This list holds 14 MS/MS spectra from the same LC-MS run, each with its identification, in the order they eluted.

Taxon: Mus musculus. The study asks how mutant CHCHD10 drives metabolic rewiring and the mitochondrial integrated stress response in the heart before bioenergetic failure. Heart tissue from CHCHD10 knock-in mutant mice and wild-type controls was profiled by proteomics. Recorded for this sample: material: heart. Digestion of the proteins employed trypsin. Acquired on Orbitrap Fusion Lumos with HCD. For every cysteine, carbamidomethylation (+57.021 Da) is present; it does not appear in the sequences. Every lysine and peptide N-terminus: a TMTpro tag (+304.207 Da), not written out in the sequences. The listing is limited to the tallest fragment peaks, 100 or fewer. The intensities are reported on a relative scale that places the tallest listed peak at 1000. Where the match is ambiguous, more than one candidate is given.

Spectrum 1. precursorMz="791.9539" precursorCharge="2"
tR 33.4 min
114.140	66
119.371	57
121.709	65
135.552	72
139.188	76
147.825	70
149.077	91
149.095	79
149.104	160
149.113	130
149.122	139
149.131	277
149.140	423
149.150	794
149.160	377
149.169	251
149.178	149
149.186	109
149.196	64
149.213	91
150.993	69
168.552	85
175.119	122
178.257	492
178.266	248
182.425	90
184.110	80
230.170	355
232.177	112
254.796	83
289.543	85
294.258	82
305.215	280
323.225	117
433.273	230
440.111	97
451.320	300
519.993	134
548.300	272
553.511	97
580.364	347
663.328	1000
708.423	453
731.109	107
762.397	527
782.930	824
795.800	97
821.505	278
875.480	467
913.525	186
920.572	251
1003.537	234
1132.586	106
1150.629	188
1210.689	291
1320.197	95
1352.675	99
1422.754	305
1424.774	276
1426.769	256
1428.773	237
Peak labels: b_3 at 663.328, b_4 at 762.397, b_5 at 875.480, y_3 at 708.423, y_2 at 580.364, y_1 at 451.320, intact tag at 305.215, y_4 at 821.505, b_2 at 548.300, y_5 at 920.572, b_6 at 1003.537, b_1 at 433.273, y_7 at 1150.629, b_7 at 1132.586
Candidate peptides: {"QDDVIQEK": "99%"}
Molecular formula: C56[13C]14H117N13[15N]4O23 | Monoisotopic mass: 1581.8859 Da | Mass error: +4.6 ppm | Cleavages seen: 7 of 7 | Species: Mus musculus

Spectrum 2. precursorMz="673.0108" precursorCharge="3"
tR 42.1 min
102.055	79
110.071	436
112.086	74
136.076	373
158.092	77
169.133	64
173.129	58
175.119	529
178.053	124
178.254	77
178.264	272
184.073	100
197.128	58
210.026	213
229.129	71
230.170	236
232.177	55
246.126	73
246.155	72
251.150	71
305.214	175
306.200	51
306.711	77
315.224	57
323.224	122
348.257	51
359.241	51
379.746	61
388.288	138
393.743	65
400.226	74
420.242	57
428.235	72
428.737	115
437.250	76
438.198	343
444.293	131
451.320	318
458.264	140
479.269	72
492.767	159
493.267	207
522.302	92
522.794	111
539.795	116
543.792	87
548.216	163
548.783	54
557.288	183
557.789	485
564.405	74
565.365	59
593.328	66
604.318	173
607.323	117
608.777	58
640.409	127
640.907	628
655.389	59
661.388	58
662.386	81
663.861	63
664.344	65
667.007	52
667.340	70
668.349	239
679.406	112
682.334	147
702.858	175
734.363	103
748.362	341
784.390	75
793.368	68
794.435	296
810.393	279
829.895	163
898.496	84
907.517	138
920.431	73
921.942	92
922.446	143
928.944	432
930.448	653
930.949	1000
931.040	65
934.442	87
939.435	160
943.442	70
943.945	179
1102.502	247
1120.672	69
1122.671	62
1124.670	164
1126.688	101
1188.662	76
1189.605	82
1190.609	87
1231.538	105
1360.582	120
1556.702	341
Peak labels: y_1 at 175.119, imm(Y) at 136.076, b_9^2 at 748.362, y_12 at 1556.702, y_6 at 810.393, y_8 at 1102.502, b_8^2 at 668.349, intact tag at 305.214, b_7^2 at 604.318, b_10^2 at 829.895, y_7 at 939.435, y_5 at 682.334, b_5^2 at 458.264, b_3-17 at 640.409, y_10 at 1360.582, b_6^2 at 539.795, y_9 at 1231.538, y_4 at 522.302, b_7-17 at 1190.609, b_5-17 at 898.496, b_7-18 at 1189.605, imm(E) at 102.055, y_1-17 at 158.092, imm(R-17) at 112.086, y_2 at 246.155, y_2-17 at 229.129, p-17^3 at 667.340, y_6-17 at 793.368, b_4^2 at 393.743, p-18^3 at 667.007, y_3 at 359.241
Candidate peptides: {"RPVEEYEQCYLAR": "99%"}
Molecular formula: C82[13C]7H138N22[15N]2O27S | Monoisotopic mass: 2016.0060 Da | Mass error: +2.3 ppm | Cleavages seen: 11 of 12 | Species: Mus musculus

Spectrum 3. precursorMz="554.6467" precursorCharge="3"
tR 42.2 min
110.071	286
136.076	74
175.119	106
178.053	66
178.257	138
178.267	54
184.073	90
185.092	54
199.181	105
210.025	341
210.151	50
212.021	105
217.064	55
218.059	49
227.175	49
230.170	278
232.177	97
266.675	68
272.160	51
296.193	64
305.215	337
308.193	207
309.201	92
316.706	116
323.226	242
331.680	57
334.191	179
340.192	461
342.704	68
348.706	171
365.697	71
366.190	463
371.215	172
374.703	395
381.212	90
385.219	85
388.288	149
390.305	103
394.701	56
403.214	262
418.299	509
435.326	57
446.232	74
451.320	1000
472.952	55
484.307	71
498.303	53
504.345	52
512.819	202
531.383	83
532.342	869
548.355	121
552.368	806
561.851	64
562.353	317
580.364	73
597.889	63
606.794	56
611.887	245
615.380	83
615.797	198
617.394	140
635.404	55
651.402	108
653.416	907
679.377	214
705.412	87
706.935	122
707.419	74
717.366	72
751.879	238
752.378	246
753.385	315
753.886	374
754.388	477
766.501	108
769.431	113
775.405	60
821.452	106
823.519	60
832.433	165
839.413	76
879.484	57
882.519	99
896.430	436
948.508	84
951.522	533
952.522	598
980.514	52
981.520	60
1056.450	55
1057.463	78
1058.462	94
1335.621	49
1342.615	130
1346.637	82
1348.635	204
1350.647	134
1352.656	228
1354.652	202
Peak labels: y_1 at 451.320, y_3 at 653.416, b_2 at 532.342, y_2 at 552.368, b_1 at 418.299, b_5 at 896.430, intact tag at 305.215, b_3 at 679.377, b_5-64 at 832.433, y_4 at 766.501, a_1 at 390.305, b_3-64 at 615.380, b_4 at 839.413, b_4-64 at 775.405, y_5 at 823.519, y_3-18 at 635.404, a_2 at 504.345, int GLT at 272.160
Candidate peptides: {"INM[Oxidation]CGLTTK": "99%"}
Molecular formula: C58[13C]14H126N14[15N]4O21S2 | Monoisotopic mass: 1660.9137 Da | Mass error: +2.7 ppm | Cleavages seen: 8 of 8 | Species: Mus musculus

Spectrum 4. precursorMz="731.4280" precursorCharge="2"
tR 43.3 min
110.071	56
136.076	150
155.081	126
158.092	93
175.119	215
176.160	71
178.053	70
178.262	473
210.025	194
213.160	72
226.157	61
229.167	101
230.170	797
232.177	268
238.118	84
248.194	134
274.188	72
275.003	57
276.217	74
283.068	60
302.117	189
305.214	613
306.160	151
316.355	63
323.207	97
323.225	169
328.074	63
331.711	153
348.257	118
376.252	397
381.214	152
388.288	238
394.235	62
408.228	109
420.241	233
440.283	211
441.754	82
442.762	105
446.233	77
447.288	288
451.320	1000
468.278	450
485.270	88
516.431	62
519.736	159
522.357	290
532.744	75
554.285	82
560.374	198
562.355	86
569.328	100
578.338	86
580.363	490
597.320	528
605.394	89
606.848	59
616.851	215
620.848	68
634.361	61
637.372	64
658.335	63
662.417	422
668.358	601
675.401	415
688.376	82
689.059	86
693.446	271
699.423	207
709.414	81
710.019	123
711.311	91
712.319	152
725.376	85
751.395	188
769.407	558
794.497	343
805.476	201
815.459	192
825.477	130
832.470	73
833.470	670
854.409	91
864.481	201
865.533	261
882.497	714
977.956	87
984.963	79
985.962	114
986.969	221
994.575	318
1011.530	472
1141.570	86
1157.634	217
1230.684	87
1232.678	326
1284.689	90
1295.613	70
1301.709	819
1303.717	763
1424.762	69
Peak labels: y_1 at 451.320, b_5 at 882.497, intact tag at 305.214, b_3 at 668.358, b_4 at 769.407, b_2 at 597.320, y_2 at 580.363, b_6 at 1011.530, b_1 at 468.278, y_4 at 794.497, y_6 at 994.575, y_3 at 693.446, y_5 at 865.533, a_1 at 440.283, b_5-18 at 864.481, b_4-18 at 751.395, imm(Y) at 136.076, a_2 at 569.328, y_2-18 at 562.355
Candidate peptides: {"YEATLEK": "99%"}
Molecular formula: C54[13C]14H110N10[15N]4O20 | Monoisotopic mass: 1460.8372 Da | Mass error: +2.9 ppm | Cleavages seen: 6 of 6 | Species: Mus musculus

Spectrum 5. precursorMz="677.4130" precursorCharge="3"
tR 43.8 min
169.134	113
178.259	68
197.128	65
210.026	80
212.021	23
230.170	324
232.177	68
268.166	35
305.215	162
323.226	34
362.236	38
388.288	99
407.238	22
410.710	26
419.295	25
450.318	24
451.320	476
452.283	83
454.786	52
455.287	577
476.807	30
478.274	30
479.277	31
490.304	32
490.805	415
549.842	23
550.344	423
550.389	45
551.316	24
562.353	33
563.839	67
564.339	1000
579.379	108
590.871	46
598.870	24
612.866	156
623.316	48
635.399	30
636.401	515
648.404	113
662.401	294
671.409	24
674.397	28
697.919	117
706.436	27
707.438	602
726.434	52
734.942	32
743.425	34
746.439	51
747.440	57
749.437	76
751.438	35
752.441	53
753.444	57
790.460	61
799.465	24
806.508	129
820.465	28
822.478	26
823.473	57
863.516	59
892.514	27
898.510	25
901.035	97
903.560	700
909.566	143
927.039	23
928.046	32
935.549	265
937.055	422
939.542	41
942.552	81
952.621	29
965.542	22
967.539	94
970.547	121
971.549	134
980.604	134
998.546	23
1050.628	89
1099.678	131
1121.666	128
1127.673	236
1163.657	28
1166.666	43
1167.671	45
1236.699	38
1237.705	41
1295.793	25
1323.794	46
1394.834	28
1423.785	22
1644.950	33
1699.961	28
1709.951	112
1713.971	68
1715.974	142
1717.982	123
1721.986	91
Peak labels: b_5^2 at 564.339, y_6 at 903.560, y_4 at 707.438, b_3^2 at 455.287, y_3 at 636.401, y_1 at 451.320, b_4^2 at 490.805, b_7^2 at 662.401, b_5 at 1127.673, intact tag at 305.215, b_6^2 at 612.866, b_3 at 909.566, b_4 at 980.604, a_5 at 1099.678, y_5 at 806.508, y_8 at 1121.666, b_8^2 at 697.919, int PV-28 at 169.134, y_2 at 579.379, y_7 at 1050.628, y_6^2 at 452.283, int PV at 197.128, b_10^2 at 790.460, b_9^2 at 726.434, b_7 at 1323.794, y_9 13C at 1237.705, y_9 at 1236.699, b_1 at 362.236, int PVA at 268.166, y_2-17 at 562.353, b_8 at 1394.834, a_7 at 1295.793, p-18^3 at 671.409
Candidate peptides: {"GKDAFPVAGQK": "99%"}
Molecular formula: C74[13C]21H155N17[15N]6O24 | Monoisotopic mass: 2029.2142 Da | Mass error: +1.5 ppm | Cleavages seen: 10 of 10 | Species: Mus musculus

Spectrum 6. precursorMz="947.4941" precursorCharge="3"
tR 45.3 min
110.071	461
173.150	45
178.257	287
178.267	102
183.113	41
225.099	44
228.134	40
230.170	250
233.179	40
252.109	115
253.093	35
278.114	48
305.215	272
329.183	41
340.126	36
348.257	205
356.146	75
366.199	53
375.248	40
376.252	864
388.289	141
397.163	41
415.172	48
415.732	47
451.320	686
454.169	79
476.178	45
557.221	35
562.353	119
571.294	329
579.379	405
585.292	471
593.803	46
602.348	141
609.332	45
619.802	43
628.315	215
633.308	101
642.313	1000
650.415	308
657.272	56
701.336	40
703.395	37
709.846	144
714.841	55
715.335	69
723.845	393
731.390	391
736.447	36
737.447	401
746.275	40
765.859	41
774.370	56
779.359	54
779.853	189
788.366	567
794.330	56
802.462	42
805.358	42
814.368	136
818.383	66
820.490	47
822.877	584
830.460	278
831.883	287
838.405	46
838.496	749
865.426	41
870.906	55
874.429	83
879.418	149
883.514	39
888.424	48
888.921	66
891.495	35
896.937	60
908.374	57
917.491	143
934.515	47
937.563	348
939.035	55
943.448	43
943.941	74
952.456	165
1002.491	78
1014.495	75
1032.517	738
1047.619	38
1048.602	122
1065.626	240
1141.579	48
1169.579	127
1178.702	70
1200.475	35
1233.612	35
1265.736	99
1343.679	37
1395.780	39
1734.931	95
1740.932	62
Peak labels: b_9^2 at 642.313, b_1 at 376.252, y_5 at 838.496, b_7 at 1032.517, y_1 at 451.320, b_12-18^2 at 822.877, b_11^2 at 788.366, b_8^2 at 585.292, imm(H) at 110.071, y_2 at 579.379, y_4 at 737.447, b_10^2 at 723.845, b_4 at 731.390, y_6 at 937.563, y_3 at 650.415, b_12^2 at 831.883, b_5 at 830.460, intact tag at 305.215, y_7 at 1065.626, a_1 at 348.257, b_11-17^2 at 779.853, b_14^2 at 952.456, b_13-18^2 at 879.418, b_6 at 917.491, b_3 at 602.348, b_8 at 1169.579, y_7-17 at 1048.602, y_2-17 at 562.353, int HN at 252.109, b_9-18^2 at 633.308, y_9 at 1265.736, int SDHN at 454.169, int PEE at 356.146, b_14-17^2 at 943.941, y_8 at 1178.702, b_10-17^2 at 715.335, b_13^2 13C at 888.921, int PEEVSD at 657.272, b_10-18^2 at 714.841, b_11-18^2 at 779.359, int HNY at 415.172, a_8 at 1141.579, b_13^2 at 888.424, int NY at 278.114, y_5-18 at 820.490, int DH-28 at 225.099, b_14-18^2 at 943.448, a_5 at 802.462, int SIQ at 329.183, int QV at 228.134, y_7-18 at 1047.619, a_4 at 703.395, int SDH at 340.126, int DH at 253.093
Candidate peptides: {"APEEVSDHNYESIQVTSAQK": "99%"}
Molecular formula: C110[13C]14H196N28[15N]4O43 | Monoisotopic mass: 2839.4485 Da | Mass error: +4.2 ppm | Cleavages seen: 18 of 19 | Species: Mus musculus

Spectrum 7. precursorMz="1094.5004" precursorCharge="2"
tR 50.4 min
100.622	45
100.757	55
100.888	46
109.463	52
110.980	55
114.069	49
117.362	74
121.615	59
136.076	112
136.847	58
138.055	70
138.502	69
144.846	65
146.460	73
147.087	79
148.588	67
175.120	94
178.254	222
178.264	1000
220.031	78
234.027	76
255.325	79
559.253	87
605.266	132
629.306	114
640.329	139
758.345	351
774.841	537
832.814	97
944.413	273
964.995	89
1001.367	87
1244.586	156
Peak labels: y_13^2 at 774.841, y_6 at 758.345, y_8 at 944.413, b_8 at 1244.586, b_3 at 640.329, y_5 at 629.306, imm(Y) at 136.076, y_1 at 175.120
Candidate peptides: {"YGDFRADDADEFGYSR": "90%"}
Molecular formula: C90[13C]7H135N23[15N]2O33 | Monoisotopic mass: 2186.9830 Da | Mass error: +1.5 ppm | Cleavages seen: 5 of 15 | Species: Mus musculus

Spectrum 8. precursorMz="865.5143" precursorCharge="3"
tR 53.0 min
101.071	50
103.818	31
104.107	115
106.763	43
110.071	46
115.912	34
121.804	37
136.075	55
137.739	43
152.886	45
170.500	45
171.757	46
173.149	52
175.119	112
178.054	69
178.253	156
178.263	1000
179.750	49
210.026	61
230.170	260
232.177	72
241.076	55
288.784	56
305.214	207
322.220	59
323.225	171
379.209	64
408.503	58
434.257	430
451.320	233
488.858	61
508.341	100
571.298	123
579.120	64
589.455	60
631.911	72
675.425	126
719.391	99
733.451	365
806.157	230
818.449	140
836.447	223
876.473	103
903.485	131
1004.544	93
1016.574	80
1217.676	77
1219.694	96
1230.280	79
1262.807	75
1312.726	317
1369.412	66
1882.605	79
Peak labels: b_1 at 434.257, y_4 at 733.451, y_1 at 451.320, b_5 at 836.447, intact tag at 305.214, y_7^2 at 675.425, y_2 at 508.341, b_7 at 1004.544, y_6 at 1262.807, y_6^2 at 631.911, imm(Q) at 101.071
Candidate peptides: {"EPAFSPALQSPKPQGK": "99%"}
Molecular formula: C100[13C]21H195N23[15N]6O32 | Monoisotopic mass: 2593.5050 Da | Mass error: +6.2 ppm | Cleavages seen: 8 of 15 | Species: Mus musculus

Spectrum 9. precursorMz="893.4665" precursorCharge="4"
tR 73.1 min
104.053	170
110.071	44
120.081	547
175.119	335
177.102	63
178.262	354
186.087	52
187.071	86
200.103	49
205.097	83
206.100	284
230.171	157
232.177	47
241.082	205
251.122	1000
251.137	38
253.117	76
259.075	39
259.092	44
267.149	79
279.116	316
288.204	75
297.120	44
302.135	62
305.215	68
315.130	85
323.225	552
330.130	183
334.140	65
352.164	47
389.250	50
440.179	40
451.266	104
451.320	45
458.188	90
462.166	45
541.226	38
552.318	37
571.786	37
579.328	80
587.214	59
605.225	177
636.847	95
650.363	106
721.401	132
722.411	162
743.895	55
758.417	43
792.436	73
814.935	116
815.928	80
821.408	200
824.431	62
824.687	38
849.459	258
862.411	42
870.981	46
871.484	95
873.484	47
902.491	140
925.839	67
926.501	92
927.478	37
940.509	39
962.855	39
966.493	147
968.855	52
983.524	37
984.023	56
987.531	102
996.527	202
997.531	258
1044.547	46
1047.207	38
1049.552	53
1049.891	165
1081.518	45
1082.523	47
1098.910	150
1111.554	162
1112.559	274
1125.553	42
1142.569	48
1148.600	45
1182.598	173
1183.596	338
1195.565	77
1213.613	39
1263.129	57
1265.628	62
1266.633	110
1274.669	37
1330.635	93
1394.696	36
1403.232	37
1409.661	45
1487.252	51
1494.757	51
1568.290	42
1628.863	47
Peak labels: imm(F) at 120.081, y_1 at 175.119, imm(M) at 104.053, y_8 at 966.493, y_2 at 288.204, intact tag at 305.215, y_24^2 at 1494.757, y_3 at 389.250, y_9 13C at 1082.523, y_12^2 at 870.981, y_9 at 1081.518, imm(H) at 110.071, y_25^2 at 1568.290, y_4 at 552.318
Candidate peptides: {"MFFGEGQASLSFSHLNKDDEGLYTLR": "90%"}
Molecular formula: C148[13C]14H246N36[15N]4O48S | Monoisotopic mass: 3569.8110 Da | Mass error: +7.2 ppm | Cleavages seen: 9 of 25 | Species: Mus musculus

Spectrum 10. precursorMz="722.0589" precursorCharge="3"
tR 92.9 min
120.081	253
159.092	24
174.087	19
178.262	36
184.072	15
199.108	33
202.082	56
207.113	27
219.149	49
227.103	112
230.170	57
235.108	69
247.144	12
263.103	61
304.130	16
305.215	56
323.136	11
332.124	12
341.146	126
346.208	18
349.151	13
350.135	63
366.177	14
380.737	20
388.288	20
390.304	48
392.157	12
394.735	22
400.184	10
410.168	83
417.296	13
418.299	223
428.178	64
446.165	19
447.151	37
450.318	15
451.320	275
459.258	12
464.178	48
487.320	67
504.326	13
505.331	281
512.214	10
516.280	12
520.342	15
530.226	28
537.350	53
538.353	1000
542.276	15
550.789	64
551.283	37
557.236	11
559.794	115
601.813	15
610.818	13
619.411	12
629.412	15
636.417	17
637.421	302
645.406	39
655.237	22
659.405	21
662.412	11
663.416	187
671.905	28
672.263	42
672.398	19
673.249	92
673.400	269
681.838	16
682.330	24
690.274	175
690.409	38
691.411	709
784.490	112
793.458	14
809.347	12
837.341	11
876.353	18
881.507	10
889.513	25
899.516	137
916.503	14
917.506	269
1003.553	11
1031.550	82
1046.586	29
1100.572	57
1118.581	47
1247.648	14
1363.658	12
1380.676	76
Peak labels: y_2 at 538.353, b_3 at 691.411, y_3 at 637.421, b_2 at 505.331, y_1 at 451.320, b_3-18 at 673.400, b_5 at 917.506, imm(F) at 120.081, b_1 at 418.299, a_3 at 663.416, int PENSFD at 690.274, y_5 at 899.516, int PEN at 341.146, int PE at 227.103, y_4 at 784.490, b_6 at 1031.550, b_9 at 1380.676, int SF at 235.108, b_2-18 at 487.320, int PENS at 428.178, int SFD at 350.135, int FD at 263.103, b_7-18 at 1100.572, int NS at 202.082, intact tag at 305.215, int FV-28 at 219.149, a_1 at 390.304, int NSFD at 464.178, b_7 at 1118.581, int PE-28 at 199.108, y_6 at 1046.586, int SF-28 at 207.113, a_5 at 889.513, imm(W) at 159.092, int NS-28 at 174.087, y_2-18 at 520.342, int NS-18 at 184.072, int NSF at 349.151, y_3-18 at 619.411, b_9-17 at 1363.658, int FV at 247.144, int SFD-18 at 332.124, int PEN-18 at 323.136, a_6 at 1003.553, y_5-18 at 881.507
Candidate peptides: {"ISWPENSFDFVSK": "99%"}
Molecular formula: C89[13C]14H152N18[15N]4O28 | Monoisotopic mass: 2163.1498 Da | Mass error: +2.4 ppm | Cleavages seen: 11 of 12 | Species: Mus musculus

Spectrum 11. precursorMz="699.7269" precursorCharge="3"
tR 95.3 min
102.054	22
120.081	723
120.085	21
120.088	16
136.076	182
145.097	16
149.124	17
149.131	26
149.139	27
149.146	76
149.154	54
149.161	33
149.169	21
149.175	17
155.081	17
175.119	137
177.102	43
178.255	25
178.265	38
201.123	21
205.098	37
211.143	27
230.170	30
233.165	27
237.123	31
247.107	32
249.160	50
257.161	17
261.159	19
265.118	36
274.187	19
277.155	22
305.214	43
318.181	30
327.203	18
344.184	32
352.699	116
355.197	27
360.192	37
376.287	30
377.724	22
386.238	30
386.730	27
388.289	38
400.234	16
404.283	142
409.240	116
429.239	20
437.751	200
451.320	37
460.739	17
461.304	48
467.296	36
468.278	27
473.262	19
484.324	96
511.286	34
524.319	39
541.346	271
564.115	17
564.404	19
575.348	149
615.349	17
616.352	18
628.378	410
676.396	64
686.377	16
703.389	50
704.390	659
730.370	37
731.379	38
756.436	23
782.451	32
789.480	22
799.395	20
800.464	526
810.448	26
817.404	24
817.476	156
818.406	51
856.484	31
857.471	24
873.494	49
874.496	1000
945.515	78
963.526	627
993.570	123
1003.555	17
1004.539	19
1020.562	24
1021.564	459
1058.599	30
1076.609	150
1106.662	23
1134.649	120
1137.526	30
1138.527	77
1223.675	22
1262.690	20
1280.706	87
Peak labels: b_6 at 874.496, imm(F) at 120.081, b_4 at 704.390, y_9 at 963.526, y_8 at 800.464, b_7 at 1021.564, y_6 at 628.378, y_5 at 541.346, imm(Y) at 136.076, b_5 at 817.476, y_10 at 1076.609, b_3 at 575.348, b_1 at 404.283, y_1 at 175.119, a_7 at 993.570, b_8 at 1134.649, y_4 at 484.324, y_12 at 1280.706, y_9-18 at 945.515, a_4 at 676.396, int LY-28 at 249.160, b_2 at 461.304, intact tag at 305.214, int GF-28 at 177.102, y_5-17 at 524.319, int GF at 205.098, y_4-17 at 467.296, int YT at 265.118, y_8-18 at 782.451, int YT-18 at 247.107, int YT-28 at 237.123, b_6-18 at 856.484, int LGF at 318.181, y_10-18 at 1058.599, a_1 at 376.287, int FL-28 at 233.165, int SGPL at 355.197, int PL at 211.143, b_6-17 at 857.471, int LY at 277.155, y_11 at 1223.675, imm(E) at 102.054, a_5 at 789.480, y_12-18 at 1262.690, y_9-18^2 at 473.262, y_2 at 274.187, int FL at 261.159, b_7-17 at 1004.539, b_7-18 at 1003.555, int GP at 155.081, y_2-17 at 257.161, b_4-18 at 686.377
Candidate peptides: {"VGNELGFLYTASGPLVR": "99%"}
Molecular formula: C90[13C]7H154N22[15N]2O27 | Monoisotopic mass: 2096.1591 Da | Mass error: -0.1 ppm | Cleavages seen: 14 of 16 | Species: Mus musculus

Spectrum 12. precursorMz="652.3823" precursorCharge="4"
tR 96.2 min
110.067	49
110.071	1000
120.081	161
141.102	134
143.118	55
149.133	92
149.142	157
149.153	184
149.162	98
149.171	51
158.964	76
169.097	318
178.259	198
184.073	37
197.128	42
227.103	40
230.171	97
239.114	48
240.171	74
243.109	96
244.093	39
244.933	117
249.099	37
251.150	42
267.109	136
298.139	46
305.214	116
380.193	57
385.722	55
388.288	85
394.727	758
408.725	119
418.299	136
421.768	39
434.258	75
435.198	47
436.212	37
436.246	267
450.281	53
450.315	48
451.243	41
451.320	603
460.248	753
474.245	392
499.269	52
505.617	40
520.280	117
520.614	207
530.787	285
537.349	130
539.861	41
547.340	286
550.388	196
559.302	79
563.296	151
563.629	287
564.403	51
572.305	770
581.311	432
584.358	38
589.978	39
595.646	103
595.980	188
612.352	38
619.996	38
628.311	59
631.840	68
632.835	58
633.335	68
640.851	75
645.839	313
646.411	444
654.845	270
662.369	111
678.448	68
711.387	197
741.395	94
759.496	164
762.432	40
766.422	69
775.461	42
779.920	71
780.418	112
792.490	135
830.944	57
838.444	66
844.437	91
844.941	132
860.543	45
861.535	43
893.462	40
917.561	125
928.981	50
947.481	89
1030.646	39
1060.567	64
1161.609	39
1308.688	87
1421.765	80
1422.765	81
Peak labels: y_1 at 451.320, b_3 at 646.411, b_2 at 547.340, y_2 at 550.388, b_4 at 759.496, y_4 at 792.490, b_6 at 917.561, intact tag at 305.214, y_11-17^2 at 780.418, b_1 at 434.258, y_3 at 678.448, b_5 at 860.543, y_4-17 at 775.461, b_7 at 1030.646
Candidate peptides: {"ELVLTGLQDSLNQVNQVK": "99%"}
Molecular formula: C102[13C]14H198N26[15N]4O36 | Monoisotopic mass: 2605.4936 Da | Mass error: +2.5 ppm | Cleavages seen: 11 of 17 | Species: Mus musculus

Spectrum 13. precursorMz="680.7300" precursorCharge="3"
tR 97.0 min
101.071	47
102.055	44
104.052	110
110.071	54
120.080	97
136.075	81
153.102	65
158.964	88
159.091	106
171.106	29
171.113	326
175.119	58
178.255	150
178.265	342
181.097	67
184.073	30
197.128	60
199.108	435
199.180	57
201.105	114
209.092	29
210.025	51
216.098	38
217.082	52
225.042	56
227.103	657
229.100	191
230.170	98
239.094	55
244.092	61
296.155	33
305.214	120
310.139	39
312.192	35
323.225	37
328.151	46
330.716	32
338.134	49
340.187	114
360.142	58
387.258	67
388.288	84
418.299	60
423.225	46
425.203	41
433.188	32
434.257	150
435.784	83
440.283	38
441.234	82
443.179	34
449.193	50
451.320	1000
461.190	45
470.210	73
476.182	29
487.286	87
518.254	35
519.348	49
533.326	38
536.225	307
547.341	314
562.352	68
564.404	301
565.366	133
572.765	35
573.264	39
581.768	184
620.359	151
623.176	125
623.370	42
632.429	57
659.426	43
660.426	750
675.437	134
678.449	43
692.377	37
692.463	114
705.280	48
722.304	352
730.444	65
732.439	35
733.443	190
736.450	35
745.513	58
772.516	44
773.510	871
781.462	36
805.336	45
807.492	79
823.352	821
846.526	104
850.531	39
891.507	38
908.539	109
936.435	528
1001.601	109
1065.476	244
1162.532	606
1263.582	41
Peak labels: y_1 at 451.320, b_4 at 773.510, b_3 at 660.426, b_2 at 547.341, y_2 at 564.404, b_1 at 434.257, y_3-17 at 675.437, intact tag at 305.214, y_3 at 692.463, imm(M) at 104.052, b_6 at 1001.601, y_5 at 908.539, y_4 at 807.492, int PMM at 360.142, a_4 at 745.513, a_3 at 632.429, a_2 at 519.348, imm(Q) at 101.071, int PMMT at 461.190, imm(E) at 102.055, y_5-17 at 891.507, int MTDQ at 476.182
Candidate peptides: {"EILLPMMTDQLK": "99%"}
Molecular formula: C79[13C]14H160N16[15N]4O25S2 | Monoisotopic mass: 2039.1656 Da | Mass error: +1.3 ppm | Cleavages seen: 10 of 11 | Species: Mus musculus

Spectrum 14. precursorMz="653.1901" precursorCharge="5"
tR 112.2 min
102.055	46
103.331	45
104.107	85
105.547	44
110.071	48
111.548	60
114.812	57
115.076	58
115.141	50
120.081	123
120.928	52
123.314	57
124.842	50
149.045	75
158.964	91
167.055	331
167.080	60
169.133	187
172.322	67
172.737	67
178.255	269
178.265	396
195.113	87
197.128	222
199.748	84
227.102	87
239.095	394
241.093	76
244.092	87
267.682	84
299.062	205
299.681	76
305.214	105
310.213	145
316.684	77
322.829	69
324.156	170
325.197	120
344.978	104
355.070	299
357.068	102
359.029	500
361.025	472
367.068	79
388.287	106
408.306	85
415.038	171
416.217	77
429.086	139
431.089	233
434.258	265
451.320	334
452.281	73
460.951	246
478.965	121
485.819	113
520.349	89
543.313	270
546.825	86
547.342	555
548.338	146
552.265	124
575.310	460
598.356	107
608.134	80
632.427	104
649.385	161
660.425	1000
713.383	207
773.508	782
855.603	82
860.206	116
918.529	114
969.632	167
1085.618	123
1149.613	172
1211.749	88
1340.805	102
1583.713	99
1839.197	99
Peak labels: b_3 at 660.425, b_4 at 773.508, b_2 at 547.342, y_7^2 at 575.310, y_1 at 451.320, y_7-64^2 at 543.313, b_1 at 434.258, y_3 at 713.383, y_7 at 1149.613, int EPP at 324.156, b_6 at 969.632, y_3-64 at 649.385, int LPV at 310.213, int PPEID at 552.265, y_7-64 at 1085.618, y_2 at 598.356, intact tag at 305.214, a_3 at 632.427, y_2-64^2 at 267.682, int PVLIK at 855.603, y_2^2 at 299.681, imm(E) at 102.055
Candidate peptides: {"ELLLPVLIKDQLEPPEIDM[Oxidation]K": "90%"}
Molecular formula: C131[13C]21H256N26[15N]6O42S | Monoisotopic mass: 3260.9127 Da | Mass error: +0.4 ppm | Cleavages seen: 9 of 19 | Species: Mus musculus